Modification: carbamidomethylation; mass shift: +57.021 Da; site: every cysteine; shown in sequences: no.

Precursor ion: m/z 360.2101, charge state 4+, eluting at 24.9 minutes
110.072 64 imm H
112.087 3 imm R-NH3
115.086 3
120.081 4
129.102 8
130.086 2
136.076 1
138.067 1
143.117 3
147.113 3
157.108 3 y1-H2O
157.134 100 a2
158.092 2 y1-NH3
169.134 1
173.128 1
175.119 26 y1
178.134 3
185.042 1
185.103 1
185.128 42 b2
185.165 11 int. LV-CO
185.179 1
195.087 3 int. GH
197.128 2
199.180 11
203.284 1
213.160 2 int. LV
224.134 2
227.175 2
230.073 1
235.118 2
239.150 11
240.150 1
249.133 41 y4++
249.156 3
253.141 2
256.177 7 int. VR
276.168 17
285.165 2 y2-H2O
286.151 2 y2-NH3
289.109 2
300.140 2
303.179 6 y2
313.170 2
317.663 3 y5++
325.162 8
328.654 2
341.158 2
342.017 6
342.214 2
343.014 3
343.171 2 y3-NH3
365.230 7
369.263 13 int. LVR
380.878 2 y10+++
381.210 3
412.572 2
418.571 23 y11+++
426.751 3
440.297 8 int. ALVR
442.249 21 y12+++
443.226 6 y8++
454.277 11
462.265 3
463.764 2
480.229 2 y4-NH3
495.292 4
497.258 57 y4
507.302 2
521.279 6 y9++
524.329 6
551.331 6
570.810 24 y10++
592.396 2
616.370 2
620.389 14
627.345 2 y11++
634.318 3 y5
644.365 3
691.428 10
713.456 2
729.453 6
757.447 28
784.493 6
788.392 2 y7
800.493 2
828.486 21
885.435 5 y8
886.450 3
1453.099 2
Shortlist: {"LALVRPPGHHGQR": "secure, 99%"}
Formula: C63H104N24O15
Theoretical neutral mass: 1436.8113 Da
Precursor mass error: -0.0 ppm
Explained intensity: 65%
From protein: Polyamine deacetylase HDAC10 (HDAC10, Q969S8)
Residues: 126-138
Protein's organism: Homo sapiens
Measured neutral mass: 1436.811 Da

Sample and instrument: The sample comes from Homo sapiens. Precursors were fragmented using HCD.